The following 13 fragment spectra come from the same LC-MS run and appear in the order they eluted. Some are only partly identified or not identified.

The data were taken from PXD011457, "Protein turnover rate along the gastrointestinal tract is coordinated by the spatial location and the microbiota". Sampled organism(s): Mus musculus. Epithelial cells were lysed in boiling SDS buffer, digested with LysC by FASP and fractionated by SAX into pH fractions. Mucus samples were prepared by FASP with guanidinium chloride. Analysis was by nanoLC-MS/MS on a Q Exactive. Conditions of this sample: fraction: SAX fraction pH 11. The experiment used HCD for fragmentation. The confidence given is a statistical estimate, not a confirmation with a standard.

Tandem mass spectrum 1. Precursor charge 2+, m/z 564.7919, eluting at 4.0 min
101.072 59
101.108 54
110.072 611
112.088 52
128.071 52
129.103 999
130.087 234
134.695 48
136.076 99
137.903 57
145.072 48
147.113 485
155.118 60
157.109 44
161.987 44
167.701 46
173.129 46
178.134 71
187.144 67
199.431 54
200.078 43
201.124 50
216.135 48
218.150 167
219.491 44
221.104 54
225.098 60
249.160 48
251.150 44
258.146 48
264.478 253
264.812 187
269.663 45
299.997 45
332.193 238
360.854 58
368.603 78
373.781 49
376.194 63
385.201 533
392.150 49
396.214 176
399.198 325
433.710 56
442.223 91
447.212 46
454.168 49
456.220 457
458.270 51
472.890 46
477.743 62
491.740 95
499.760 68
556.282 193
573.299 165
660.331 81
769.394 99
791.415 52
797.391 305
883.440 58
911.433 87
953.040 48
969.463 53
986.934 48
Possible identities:
  LSTRDSHNAK [confident]
Formula: C45H77N17O17
Explained intensity: 61%
Species: Mus musculus
Order not shown by the fragments: L1-S2, T3-R4
Ion assignments:
- y1, 147.113
- y2, 218.150
- y3, 332.193
- y5, 556.282
- b2, 201.124
- b4, 458.270
- b5, 573.299
- b6, 660.331
- b7, 797.391
- b7 2+, 399.198
- b8, 911.433
- b8 2+, 456.220
- b9 2+, 491.740
- y1-H2O, 129.103
- y1-NH3, 130.087
- b8-H2O 2+, 447.212
- a2, 173.129
- a7, 769.394
- a8, 883.440
- int. SH, 225.098
- int. DSHN, 454.168
- imm. K, 101.108
- imm. H, 110.072
- imm. R-NH3, 112.088

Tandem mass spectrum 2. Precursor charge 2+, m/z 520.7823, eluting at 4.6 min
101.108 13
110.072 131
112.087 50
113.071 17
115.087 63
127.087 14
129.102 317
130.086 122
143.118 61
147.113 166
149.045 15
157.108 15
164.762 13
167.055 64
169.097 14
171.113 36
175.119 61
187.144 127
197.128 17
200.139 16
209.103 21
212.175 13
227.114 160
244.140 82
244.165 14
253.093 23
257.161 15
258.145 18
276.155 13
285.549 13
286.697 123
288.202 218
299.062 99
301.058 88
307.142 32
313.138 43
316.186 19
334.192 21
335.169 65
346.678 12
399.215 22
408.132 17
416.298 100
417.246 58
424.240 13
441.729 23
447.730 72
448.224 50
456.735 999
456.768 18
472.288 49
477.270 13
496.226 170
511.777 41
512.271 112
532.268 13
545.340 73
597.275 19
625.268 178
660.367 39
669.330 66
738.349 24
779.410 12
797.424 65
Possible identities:
  SRHDEIRK [confident]
Formula: C42H73N17O14
Explained intensity: 43%
Species: Mus musculus
Order not shown by the fragments: none
Ion assignments:
- y1, 147.113
- y3, 416.298
- y4, 545.340
- y5, 660.367
- y6, 797.424
- y6 2+, 399.215
- y7 2+, 477.270
- b2, 244.140
- b4, 496.226
- b5, 625.268
- b5 2+, 313.138
- b6, 738.349
- b7 2+, 447.730
- y1-H2O, 129.102
- y1-NH3, 130.086
- y6-H2O, 779.410
- b2-NH3, 227.114
- a5, 597.275
- p-H2O 2+, 511.777
- p-NH3 2+, 512.271
- imm. K, 101.108
- imm. H, 110.072
- imm. R-NH3, 112.087

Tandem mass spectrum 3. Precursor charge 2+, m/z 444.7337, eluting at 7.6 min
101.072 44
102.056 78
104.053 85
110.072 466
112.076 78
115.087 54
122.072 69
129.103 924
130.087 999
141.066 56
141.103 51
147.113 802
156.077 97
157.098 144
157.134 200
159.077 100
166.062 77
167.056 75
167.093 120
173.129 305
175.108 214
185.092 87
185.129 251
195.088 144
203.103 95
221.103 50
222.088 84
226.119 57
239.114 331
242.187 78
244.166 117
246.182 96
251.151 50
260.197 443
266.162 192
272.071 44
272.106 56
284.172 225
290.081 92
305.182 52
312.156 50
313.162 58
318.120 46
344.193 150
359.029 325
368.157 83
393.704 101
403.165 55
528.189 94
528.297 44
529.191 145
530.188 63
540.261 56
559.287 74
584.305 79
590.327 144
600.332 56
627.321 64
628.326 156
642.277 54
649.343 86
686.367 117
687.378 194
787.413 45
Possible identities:
  TTGTMIHK [confident]
Formula: C37H65N11O12S
Explained intensity: 43%
Species: Mus musculus
Order not shown by the fragments: G3-T4, M5-I6
Ion assignments:
- y1, 147.113
- y2, 284.172
- y4, 528.297
- y6, 686.367
- y7, 787.413
- b2, 203.103
- y1-H2O, 129.103
- y1-NH3, 130.087
- y2-H2O, 266.162
- b2-H2O, 185.092
- a2, 175.108
- imm. M, 104.053
- imm. H, 110.072

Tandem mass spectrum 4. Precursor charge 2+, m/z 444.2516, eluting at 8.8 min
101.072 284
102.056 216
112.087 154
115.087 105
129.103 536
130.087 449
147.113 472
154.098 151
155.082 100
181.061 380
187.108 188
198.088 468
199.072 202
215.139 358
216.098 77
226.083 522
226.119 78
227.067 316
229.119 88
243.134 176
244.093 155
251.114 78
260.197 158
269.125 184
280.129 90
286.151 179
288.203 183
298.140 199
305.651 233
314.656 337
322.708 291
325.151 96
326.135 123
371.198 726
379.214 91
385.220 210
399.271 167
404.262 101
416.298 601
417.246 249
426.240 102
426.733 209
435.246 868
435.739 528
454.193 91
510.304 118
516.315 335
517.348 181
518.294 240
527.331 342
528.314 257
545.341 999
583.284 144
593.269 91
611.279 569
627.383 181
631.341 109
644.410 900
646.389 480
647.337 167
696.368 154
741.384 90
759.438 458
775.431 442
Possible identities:
  QDVERLK [confident]
Formula: C37H66N12O13
Explained intensity: 65%
Species: Mus musculus
Order not shown by the fragments: none
Ion assignments:
- y1, 147.113
- y2, 260.197
- y3, 416.298
- y4, 545.341
- y5, 644.410
- y5 2+, 322.708
- y6, 759.438
- b2, 244.093
- b5 2+, 314.656
- b6, 741.384
- b6 2+, 371.198
- y1-H2O, 129.103
- y1-NH3, 130.087
- y3-NH3, 399.271
- y4-H2O, 527.331
- y4-NH3, 528.314
- y5-NH3, 627.383
- b2-H2O, 226.083
- b2-NH3, 227.067
- b3-H2O, 325.151
- b3-NH3, 326.135
- b4-H2O, 454.193
- b5-NH3, 611.279
- b5-H2O 2+, 305.651
- a1, 101.072
- a2, 216.098
- p-H2O 2+, 435.246
- p-NH3 2+, 435.739
- int. VE, 229.119
- int. ER, 286.151
- int. VER, 385.220
- imm. E, 102.056
- imm. R-NH3, 112.087

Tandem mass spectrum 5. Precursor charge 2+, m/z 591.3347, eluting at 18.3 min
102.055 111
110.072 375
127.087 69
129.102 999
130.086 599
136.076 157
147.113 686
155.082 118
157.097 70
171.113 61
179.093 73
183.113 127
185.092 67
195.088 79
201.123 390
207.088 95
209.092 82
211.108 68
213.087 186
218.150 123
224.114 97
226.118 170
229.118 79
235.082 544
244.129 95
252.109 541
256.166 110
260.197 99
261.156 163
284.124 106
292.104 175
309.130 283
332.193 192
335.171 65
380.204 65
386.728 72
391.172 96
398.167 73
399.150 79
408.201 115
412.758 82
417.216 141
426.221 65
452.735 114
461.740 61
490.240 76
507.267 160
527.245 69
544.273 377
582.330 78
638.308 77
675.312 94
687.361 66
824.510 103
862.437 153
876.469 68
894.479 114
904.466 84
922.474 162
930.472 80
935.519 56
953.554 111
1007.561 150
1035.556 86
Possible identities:
  EVEHRLSALK [confident]
Formula: C51H88N16O16
Explained intensity: 46%
Species: Mus musculus
Order not shown by the fragments: E1-V2, H4-S7
Ion assignments:
- y1, 147.113
- y2, 260.197
- y7, 824.510
- y7 2+, 412.758
- y8, 953.554
- b2, 229.118
- b7 2+, 426.221
- b8, 922.474
- b8 2+, 461.740
- b9, 1035.556
- y1-H2O, 129.102
- y1-NH3, 130.086
- b2-H2O, 211.108
- b7-H2O 2+, 417.216
- b8-H2O, 904.466
- b8-H2O 2+, 452.735
- a1, 102.055
- a2, 201.123
- a8, 894.479
- a9, 1007.561
- p-H2O 2+, 582.330
- imm. H, 110.072

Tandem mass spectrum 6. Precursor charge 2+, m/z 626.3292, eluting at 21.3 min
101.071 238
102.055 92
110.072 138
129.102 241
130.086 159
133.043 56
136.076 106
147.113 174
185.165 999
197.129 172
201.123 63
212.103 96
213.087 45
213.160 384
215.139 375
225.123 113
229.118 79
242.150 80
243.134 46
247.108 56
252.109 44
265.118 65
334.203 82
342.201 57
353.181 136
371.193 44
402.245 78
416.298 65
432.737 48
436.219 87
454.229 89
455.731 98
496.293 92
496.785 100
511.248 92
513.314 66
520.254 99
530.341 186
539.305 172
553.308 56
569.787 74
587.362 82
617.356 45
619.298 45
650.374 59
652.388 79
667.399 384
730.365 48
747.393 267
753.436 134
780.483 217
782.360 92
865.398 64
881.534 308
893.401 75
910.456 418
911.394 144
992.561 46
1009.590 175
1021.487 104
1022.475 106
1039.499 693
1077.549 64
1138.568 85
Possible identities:
  LVEYC[+57.0215]QRGVK [confident]
Formula: C54H90N16O16S
Explained intensity: 52%
Species: Mus musculus
Order not shown by the fragments: Q6-V9
Ion assignments:
- y1, 147.113
- y5, 587.362
- y6, 747.393
- y7, 910.456
- y7 2+, 455.731
- y8, 1039.499
- y8 2+, 520.254
- y9, 1138.568
- y9 2+, 569.787
- b2, 213.160
- b3, 342.201
- y1-H2O, 129.102
- y1-NH3, 130.086
- y6-NH3, 730.365
- y8-H2O, 1021.487
- y8-NH3, 1022.475
- y8-H2O 2+, 511.248
- a2, 185.165
- int. VE-CO, 201.123
- int. VE, 229.118
- imm. Q, 101.071
- imm. E, 102.055
- imm. C(cam), 133.043
- imm. Y, 136.076

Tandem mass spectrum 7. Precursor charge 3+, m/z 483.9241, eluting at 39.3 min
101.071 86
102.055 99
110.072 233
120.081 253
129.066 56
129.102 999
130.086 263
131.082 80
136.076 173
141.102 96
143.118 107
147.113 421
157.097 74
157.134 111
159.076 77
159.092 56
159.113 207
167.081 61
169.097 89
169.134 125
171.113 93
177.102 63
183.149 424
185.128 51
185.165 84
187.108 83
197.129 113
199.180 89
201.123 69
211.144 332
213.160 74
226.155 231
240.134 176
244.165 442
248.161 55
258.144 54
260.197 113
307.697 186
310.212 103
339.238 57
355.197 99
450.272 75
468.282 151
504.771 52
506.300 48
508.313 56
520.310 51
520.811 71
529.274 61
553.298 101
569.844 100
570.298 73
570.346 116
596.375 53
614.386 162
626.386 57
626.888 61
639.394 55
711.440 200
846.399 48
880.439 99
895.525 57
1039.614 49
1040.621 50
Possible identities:
  VSASPKEQDTFLK [confident]
Formula: C64H104N16O22
Explained intensity: 38%
Species: Mus musculus
Order not shown by the fragments: V1-S2, E7-D9, T10-F11
Ion assignments:
- y1, 147.113
- y2, 260.197
- y4, 508.313
- y7, 880.439
- y8 2+, 504.771
- y9 2+, 553.298
- b2, 187.108
- b3, 258.144
- y1-H2O, 129.102
- y1-NH3, 130.086
- b2-H2O, 169.097
- b3-H2O, 240.134
- a2, 159.113
- int. PKE, 355.197
- imm. Q, 101.071
- imm. E, 102.055
- imm. F, 120.081

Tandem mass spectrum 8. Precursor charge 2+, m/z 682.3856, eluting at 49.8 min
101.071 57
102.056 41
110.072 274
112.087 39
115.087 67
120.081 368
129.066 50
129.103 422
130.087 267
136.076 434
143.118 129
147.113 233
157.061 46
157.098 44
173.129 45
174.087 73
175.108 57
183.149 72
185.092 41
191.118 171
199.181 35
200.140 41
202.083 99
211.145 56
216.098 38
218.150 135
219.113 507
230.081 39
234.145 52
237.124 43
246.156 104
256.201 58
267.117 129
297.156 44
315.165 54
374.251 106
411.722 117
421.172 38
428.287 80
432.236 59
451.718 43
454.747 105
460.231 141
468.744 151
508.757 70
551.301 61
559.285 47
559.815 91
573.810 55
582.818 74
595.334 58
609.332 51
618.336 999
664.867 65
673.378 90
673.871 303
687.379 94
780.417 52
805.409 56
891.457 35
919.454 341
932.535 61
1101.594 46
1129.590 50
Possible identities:
  FAGRSFRNPLAK [confident]
Formula: C62H98N20O15
Explained intensity: 51%
Species: Mus musculus
Order not shown by the fragments: F1-A2, G3-R4, S5-R7, P9-L10
Ion assignments:
- y1, 147.113
- y2, 218.150
- y4, 428.287
- y8, 932.535
- b2, 219.113
- b4, 432.236
- b7 2+, 411.722
- b8 2+, 468.744
- b10 2+, 573.810
- b11 2+, 609.332
- y1-H2O, 129.103
- y1-NH3, 130.087
- y2-H2O, 200.140
- b7-NH3, 805.409
- b8-NH3, 919.454
- b8-NH3 2+, 460.231
- b9-NH3 2+, 508.757
- b10-NH3, 1129.590
- a2, 191.118
- p-H2O 2+, 673.378
- p-NH3 2+, 673.871
- int. AG-CO, 101.071
- int. AG, 129.066
- int. PL-CO, 183.149
- int. PL, 211.145
- imm. R-NH3, 112.087
- imm. F, 120.081

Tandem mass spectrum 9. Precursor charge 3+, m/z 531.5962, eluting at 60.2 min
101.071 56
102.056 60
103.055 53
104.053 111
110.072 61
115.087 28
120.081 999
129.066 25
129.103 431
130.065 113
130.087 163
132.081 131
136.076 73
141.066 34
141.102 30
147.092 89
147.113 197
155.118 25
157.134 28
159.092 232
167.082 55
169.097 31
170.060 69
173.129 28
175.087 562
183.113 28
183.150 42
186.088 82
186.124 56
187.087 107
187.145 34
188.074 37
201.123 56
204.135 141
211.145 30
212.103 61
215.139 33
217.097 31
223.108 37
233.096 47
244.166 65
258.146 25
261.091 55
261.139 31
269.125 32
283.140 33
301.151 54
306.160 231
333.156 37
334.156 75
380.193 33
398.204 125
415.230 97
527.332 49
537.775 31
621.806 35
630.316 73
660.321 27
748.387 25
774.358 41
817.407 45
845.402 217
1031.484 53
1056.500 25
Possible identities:
  FWANFARNGNPNGK [probable]
Formula: C72H101N23O19
Explained intensity: 52%
Species: Mus musculus
Order not shown by the fragments: F1-W2, A3-N4, F5-N10, P11-N12
Ion assignments:
- y1, 147.113
- y2, 204.135
- y4, 415.230
- y10 2+, 537.775
- y12 2+, 630.316
- b2, 334.156
- y1-H2O, 129.103
- y1-NH3, 130.087
- y2-H2O, 186.124
- y3-NH3, 301.151
- y4-NH3, 398.204
- y12-NH3 2+, 621.806
- a2, 306.160
- int. AN, 186.088
- int. NP, 212.103
- int. GNP, 269.125
- int. ANF, 333.156
- imm. F, 120.081
- imm. W, 159.092

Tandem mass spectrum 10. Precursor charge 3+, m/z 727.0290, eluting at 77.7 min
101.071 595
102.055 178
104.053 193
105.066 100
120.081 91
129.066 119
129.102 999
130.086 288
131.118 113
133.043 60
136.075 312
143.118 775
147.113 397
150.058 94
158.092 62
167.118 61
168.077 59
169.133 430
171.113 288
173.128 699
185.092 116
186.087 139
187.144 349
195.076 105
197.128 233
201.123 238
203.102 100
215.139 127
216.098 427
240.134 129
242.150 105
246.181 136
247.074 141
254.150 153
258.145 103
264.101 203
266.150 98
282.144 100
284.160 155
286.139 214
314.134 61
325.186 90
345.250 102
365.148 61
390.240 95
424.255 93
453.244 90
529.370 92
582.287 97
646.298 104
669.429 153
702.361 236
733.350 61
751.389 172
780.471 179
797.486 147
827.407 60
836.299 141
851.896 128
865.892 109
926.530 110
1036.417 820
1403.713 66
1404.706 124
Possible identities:
  KGIGKENPYSSLEPVSQTNM [possible]
Ion assignments:
- y1, 150.058
- y2, 264.101
- y3, 365.148
- b13, 1403.713
- b13 2+, 702.361
- y2-NH3, 247.074
- imm. Q, 101.071
- imm. E, 102.055
- imm. M, 104.053
- imm. Y, 136.075

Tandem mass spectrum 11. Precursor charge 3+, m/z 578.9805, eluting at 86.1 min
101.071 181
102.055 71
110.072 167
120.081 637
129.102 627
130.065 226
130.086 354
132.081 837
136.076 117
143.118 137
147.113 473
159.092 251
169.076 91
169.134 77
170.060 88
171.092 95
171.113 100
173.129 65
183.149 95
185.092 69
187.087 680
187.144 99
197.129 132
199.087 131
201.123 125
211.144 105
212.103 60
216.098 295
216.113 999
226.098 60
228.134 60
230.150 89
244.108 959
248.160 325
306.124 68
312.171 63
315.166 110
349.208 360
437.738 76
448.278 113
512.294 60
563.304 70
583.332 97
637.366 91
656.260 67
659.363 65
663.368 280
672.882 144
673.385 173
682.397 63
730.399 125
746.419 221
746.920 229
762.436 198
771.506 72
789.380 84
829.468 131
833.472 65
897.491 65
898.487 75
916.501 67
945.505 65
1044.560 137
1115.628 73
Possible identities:
  GWFAGRNLAVSQVTTK [confident]
Formula: C78H123N23O22
Explained intensity: 63%
Species: Mus musculus
Order not shown by the fragments: G1-W2, G5-N7, S11-Q12
Ion assignments:
- y1, 147.113
- y2, 248.160
- y3, 349.208
- y4, 448.278
- y6, 663.368
- y7, 762.436
- y8, 833.472
- y12 2+, 637.366
- y13 2+, 672.882
- y14 2+, 746.419
- b2, 244.108
- b7, 789.380
- y1-H2O, 129.102
- y1-NH3, 130.086
- y2-H2O, 230.150
- b2-H2O, 226.098
- a2, 216.113
- int. AV-CO, 143.118
- int. AV, 171.113
- int. VT-CO, 173.129
- int. VT, 201.123
- int. SQ, 216.098
- int. NL, 228.134
- int. VSQ, 315.166
- imm. Q, 101.071
- imm. F, 120.081
- imm. W, 159.092
- y13 2+ 13C, 673.385
- y14 2+ 13C, 746.920

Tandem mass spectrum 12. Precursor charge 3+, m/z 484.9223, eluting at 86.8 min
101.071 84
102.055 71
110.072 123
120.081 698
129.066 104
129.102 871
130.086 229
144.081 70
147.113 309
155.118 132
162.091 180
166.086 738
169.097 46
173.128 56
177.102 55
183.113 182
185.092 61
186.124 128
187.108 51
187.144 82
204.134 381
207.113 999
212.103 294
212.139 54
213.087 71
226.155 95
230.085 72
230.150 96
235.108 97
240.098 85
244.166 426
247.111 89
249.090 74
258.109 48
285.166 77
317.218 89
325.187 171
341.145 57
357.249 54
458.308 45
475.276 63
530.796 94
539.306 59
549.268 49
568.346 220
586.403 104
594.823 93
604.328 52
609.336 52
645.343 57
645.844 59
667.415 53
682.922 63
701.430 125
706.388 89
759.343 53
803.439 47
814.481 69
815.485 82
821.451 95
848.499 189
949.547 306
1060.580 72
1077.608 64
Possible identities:
  VM[+15.9949]EQTFDRLIGK [confident]
Formula: C63H105N17O20S
Explained intensity: 44%
Species: Mus musculus
Order not shown by the fragments: V1-M2, R8-L9
Ion assignments:
- y1, 147.113
- y2, 204.134
- y3, 317.218
- y5, 586.403
- y6, 701.430
- y7, 848.499
- y8, 949.547
- y8 2+, 475.276
- y9, 1077.608
- y9 2+, 539.306
- b2, 247.111
- y1-H2O, 129.102
- y1-NH3, 130.086
- y2-H2O, 186.124
- y2-NH3, 187.108
- y9-NH3, 1060.580
- y9-NH3 2+, 530.796
- y10-H2O 2+, 594.823
- b2-CH4SO, 183.113
- imm. Q, 101.071
- imm. E, 102.055
- imm. F, 120.081
Looks chimeric with: SFGDTKFVPNLPK, 3+, precursor 483.93. Ions: b2 235.108, y2 244.166, y3 357.249, y5 568.346, y6 667.415, y7 814.481

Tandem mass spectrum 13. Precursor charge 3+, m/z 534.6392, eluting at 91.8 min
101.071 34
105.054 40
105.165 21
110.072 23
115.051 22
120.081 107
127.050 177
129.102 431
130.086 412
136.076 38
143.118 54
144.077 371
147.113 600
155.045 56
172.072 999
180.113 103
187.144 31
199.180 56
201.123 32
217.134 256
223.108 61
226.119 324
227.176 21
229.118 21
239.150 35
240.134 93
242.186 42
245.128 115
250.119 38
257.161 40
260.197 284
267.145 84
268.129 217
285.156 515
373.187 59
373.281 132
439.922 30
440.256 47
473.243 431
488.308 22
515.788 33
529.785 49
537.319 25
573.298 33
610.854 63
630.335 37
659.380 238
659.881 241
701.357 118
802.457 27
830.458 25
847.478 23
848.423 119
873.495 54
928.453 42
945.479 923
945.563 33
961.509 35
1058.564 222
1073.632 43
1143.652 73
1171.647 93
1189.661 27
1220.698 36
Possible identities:
  NGIPFQTRTVDILK [confident]
Formula: C72H120N20O21
Explained intensity: 63%
Species: Mus musculus
Order not shown by the fragments: N1-G2, Q6-V10
Ion assignments:
- y1, 147.113
- y2, 260.197
- y3, 373.281
- y3 2+, 187.144
- y4, 488.308
- y9, 1073.632
- y9 2+, 537.319
- y10, 1220.698
- y10 2+, 610.854
- y11 2+, 659.380
- y11 3+, 439.922
- b2, 172.072
- b3, 285.156
- y1-H2O, 129.102
- y1-NH3, 130.086
- y2-H2O, 242.186
- b2-NH3, 155.045
- b3-H2O, 267.145
- b3-NH3, 268.129
- a2, 144.077
- a3, 257.161
- int. IL-CO, 199.180
- int. TV, 201.123
- int. PF-CO, 217.134
- int. IL, 227.176
- int. DI, 229.118
- int. PF, 245.128
- int. PFQ, 373.187
- int. PFQTR, 630.335
- imm. Q, 101.071
- imm. F, 120.081
- y11 3+ 13C, 440.256
- y11 2+ 13C, 659.881